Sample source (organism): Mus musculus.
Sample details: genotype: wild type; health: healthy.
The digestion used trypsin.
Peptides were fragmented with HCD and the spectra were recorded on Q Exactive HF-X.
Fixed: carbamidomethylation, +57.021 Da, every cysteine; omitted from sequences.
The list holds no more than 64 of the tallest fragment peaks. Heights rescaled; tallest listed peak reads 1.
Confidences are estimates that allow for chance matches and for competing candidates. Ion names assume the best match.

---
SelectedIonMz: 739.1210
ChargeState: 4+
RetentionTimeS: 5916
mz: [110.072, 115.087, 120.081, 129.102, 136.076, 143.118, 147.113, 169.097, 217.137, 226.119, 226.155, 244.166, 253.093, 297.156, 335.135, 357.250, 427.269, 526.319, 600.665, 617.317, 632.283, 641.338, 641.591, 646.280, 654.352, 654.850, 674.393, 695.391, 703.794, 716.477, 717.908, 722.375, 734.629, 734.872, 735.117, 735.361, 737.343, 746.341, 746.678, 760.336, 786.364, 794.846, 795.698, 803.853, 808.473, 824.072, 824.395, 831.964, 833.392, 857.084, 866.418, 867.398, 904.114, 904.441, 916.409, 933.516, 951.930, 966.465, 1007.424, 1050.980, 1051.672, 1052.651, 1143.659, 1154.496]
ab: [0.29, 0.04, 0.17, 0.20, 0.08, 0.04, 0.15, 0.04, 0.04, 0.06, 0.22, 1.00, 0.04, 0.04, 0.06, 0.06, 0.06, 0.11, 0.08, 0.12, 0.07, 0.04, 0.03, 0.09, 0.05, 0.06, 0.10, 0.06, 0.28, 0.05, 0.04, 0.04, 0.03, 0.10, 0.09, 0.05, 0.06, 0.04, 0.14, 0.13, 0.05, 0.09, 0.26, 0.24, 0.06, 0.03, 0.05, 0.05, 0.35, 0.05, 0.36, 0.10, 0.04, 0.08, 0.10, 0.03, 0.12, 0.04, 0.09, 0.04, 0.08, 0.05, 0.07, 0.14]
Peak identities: imm(H) (110.07), imm(F) (120.08), y1-H2O (129.10), y1 (147.11), int(AP) (169.10), int(PQ) (226.12), y2-H2O (226.16), y2 (244.17), int(HD) (253.09), int(PQA) (297.16), y3 (357.25), y7++ (427.27), y9++ (526.32), y16+++ (600.67), y22++++ (641.34), y22++++ iso1 (641.59), b10++ (646.28), y12++ (674.39), int(PTHFLV) (695.39), b11++ (703.79), y6 (716.48), y13++ (717.91), p-NH3++++ (734.87), p-NH3++++ iso1 (735.12), p-NH3++++ iso2 (735.36), b19+++ (746.68), b12++ (760.34), b13-H2O++ (794.85), b20+++ (795.70), b13++ (803.85), y15++ (831.96), b21+++ (833.39), b22+++ (866.42), b23+++ (904.11), b23+++ iso1 (904.44), b15++ (916.41), b16++ (951.93), b8 (1007.42), b18++ (1050.98), b9 (1154.50)
Candidate: FEDDRCLAFHDISPQAPTHFLVIPK, 0.99
Elemental formula: C135H201N35O38S
Error: -1.5 ppm
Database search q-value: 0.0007
From protein: Adenosine 5'-monophosphoramidase HINT1 (Hint1, P70349)
Termini: one end was not made by the enzyme
Residues the ladder does not order: F1-D3, D4-A8, P14-Q15, P17-T18